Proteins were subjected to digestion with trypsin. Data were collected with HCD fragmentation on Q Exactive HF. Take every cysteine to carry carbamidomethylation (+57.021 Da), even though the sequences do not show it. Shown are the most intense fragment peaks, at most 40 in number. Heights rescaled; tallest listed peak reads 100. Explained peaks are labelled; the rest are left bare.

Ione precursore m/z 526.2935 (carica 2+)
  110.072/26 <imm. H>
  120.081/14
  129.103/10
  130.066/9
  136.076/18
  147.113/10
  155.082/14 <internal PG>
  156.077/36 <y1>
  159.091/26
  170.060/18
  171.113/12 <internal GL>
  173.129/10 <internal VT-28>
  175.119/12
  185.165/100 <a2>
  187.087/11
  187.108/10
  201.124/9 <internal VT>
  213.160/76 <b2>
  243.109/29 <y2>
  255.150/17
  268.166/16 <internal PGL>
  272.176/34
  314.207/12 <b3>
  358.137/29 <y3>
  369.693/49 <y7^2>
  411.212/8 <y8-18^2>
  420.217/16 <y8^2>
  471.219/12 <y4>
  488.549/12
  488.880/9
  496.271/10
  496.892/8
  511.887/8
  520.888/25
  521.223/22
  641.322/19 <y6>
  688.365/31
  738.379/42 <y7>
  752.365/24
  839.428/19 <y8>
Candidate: LVTPGLIDSH (prob. 99%)
Molecular formula: C47H78N12O15 | Monoisotopic mass: 1050.5710 Da | Matched intensity: 61% | Bond coverage: 7 of 9 | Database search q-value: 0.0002 | Order not fixed by the main ion series: L1-V2, G5-L6